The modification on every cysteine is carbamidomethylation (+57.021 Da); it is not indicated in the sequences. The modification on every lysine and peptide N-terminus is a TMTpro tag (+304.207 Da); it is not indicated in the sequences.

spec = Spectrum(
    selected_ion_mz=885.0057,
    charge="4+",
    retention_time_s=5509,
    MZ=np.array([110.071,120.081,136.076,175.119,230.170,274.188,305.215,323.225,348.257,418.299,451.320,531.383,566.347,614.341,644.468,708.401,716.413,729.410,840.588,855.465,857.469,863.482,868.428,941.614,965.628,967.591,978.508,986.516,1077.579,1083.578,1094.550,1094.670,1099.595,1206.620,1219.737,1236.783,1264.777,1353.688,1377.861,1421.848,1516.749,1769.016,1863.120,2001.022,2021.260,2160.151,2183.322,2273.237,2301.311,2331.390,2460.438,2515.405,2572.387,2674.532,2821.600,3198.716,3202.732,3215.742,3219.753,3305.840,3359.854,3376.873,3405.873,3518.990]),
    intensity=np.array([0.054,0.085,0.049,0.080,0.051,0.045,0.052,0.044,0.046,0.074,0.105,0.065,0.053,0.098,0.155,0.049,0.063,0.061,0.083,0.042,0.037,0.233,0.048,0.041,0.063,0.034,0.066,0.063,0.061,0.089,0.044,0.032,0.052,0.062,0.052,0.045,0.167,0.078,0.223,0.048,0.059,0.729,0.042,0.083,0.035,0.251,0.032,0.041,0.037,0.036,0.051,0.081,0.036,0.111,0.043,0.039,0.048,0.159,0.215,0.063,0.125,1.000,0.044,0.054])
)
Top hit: LKDEGLLPNKYFEVDFPMIVTR - 99%
Modified residues: only the fixed ones
Chemical formula: C146[13C]21H265N31[15N]6O43S
Error: +0.1 ppm
Explained intensity: 46%
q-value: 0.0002
Source protein: Leucine carboxyl methyltransferase 1 (Lcmt1, Q6P4Z6)
Location: 106-127
Matched peaks:
1769.016  prec++
2160.151  y15+
863.482  y7+
1377.861  b7+
1264.777  b6+
2674.532  b15+
1083.578  PNKYFE internal
120.081  F immonium
175.119  y1+
1353.688  y11+
418.299  b1+
978.508  y8+
716.413  y6+
965.628  b3+
1206.620  y10+
1077.579  y9+
1516.749  y12+
305.215  intact tag
2460.438  b13+
136.076  Y immonium
1236.783  a6+
2821.600  b16+
2273.237  y16+
2331.390  b12+
2572.387  y19+
2021.260  b10+
1094.670  b4+
Probably co-isolated: LILPVGPAGGNQMLEQYDK/3 at m/z 884.50, with y1+ 451.320, b2+ 531.383, y2+ 566.347, b3+ 644.468, y3+ 729.410, b5+ 840.588, y4+ 857.469, y5+ 986.516, y6+ 1099.595, b12+ 1421.848

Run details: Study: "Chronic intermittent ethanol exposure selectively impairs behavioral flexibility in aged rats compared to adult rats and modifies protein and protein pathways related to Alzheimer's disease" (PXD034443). Sampled organism(s): Rattus norvegicus. The sample: material: hippocampus; time: aged (70 weeks old at start); tmt mix: ethanol gavage and water gavage rats; fraction: 14. Enzymatic digestion was performed using trypsin. Note that the instrument was Q Exactive HF.